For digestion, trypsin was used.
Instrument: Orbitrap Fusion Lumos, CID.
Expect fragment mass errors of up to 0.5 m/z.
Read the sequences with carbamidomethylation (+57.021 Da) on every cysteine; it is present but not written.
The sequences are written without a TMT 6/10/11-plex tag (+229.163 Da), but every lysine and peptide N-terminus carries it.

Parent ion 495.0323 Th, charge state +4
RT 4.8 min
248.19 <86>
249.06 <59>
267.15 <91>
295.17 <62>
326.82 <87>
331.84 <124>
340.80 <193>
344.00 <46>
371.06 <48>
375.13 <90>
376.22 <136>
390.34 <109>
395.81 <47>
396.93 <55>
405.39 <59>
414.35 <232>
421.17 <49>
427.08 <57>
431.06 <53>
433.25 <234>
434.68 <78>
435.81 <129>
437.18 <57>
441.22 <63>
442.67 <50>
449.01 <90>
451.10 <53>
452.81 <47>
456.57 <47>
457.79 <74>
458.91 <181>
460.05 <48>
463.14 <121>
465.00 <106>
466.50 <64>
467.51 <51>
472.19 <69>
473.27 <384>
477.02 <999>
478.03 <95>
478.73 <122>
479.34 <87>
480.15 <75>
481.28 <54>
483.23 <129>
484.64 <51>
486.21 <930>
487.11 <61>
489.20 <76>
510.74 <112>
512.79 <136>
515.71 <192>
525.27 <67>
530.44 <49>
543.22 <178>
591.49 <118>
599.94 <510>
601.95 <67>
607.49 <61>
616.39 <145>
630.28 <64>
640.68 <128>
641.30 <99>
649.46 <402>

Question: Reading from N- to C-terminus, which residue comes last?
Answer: Lysine, i.e. K.

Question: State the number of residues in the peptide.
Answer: A total of 14 residues.

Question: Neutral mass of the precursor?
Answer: Taking the proton mass 1.00728 off the m/z and then multiplying by 4 gives 1976.100 Da.

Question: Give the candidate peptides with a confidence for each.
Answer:
1) SPEHVNRPINGNGK	secure, 99%

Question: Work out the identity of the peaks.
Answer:
b(4)(2+)	340.80
y(1)	376.22
b(5)(2+)	390.34
b(2)	414.35
y(2)	433.25
y(7)(2+)	465.00
b(3)	543.22
y(9)(2+)	599.94
y(10)(2+)	649.46

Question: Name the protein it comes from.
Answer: Glutathione S-transferase P 2 (Gstp2, P46425), residues 196 to 209 (shared; other genes: 1).